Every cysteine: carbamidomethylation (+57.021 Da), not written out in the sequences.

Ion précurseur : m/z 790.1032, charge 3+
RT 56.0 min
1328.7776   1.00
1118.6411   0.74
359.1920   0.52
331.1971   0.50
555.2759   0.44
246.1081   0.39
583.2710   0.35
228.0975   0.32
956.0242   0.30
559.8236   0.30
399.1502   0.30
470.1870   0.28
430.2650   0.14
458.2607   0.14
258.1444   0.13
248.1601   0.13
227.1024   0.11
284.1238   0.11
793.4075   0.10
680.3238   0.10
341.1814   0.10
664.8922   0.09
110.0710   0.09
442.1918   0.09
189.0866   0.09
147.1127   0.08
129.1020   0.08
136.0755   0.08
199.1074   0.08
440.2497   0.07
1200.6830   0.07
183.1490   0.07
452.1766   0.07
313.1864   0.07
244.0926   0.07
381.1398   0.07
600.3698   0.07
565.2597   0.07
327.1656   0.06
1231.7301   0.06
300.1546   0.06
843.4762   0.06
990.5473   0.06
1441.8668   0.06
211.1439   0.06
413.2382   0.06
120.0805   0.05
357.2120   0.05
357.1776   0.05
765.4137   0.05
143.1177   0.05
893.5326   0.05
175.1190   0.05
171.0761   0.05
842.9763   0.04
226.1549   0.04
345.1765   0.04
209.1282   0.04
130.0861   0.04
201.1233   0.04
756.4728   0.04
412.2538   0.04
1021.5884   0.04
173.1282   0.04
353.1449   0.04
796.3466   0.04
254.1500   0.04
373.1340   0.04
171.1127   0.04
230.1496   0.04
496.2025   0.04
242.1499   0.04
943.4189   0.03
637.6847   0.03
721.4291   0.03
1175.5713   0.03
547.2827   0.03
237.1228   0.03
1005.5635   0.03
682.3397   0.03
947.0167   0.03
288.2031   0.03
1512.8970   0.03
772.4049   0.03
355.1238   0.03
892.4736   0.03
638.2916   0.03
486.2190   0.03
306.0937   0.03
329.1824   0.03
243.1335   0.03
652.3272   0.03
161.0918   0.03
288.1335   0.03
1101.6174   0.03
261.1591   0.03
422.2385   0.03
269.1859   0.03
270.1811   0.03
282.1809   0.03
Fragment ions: 110.0710 is immonium H, 129.1020 is y1-H2O, 130.0861 is y1-NH3, 143.1177 is internal-GL-CO, 147.1127 is y1, 161.0918 is a2, 171.0761 is b2-H2O, 171.1127 is internal-GL, 173.1282 is internal-VT-CO, 183.1490 is internal-LP-CO, 189.0866 is b2, 199.1074 is internal-PE-CO, 201.1233 is internal-VT, 211.1439 is internal-LP, 227.1024 is internal-PE, 228.0975 is b3-H2O, 230.1496 is y2-H2O, 244.0926 is internal-GDA, 246.1081 is b3, 248.1601 is y2, 254.1500 is internal-PGV, 258.1444 is internal-SGL, 270.1811 is internal-GLV, 282.1809 is internal-ALP, 284.1238 is internal-PEG, 300.1546 is internal-DAL, 331.1971 is a4, 341.1814 is b4-H2O, 357.1776 is internal-GDAL, 357.2120 is internal-SGLV, 359.1920 is b4, 373.1340 is internal-EGDA, 399.1502 is internal-PEGD, 430.2650 is a5, 440.2497 is b5-H2O, 458.2607 is b5, 470.1870 is internal-PEGDA, 559.8236 is y11++, 583.2710 is internal-PEGDAL, 600.3698 is y6, 664.8922 is y13++, 721.4291 is y14++, 756.4728 is y7, 842.9763 is y17++, 843.4762 is y17++ M+1, 893.5326 is y8, 947.0167 is y19-H2O++, 956.0242 is y19++, 1005.5635 is y20++, 1021.5884 is y10, 1101.6174 is y11-NH3, 1118.6411 is y11, 1231.7301 is y12, 1328.7776 is y13, 1441.8668 is y14, 1512.8970 is y15
Peptide: TSGLVPEGDALPIPGAHRPGVVTK - very high
Formula: C105H174N30O32; Bonds covered: 16 of 23

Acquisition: The sample comes from Homo sapiens. Ions fragmented via HCD.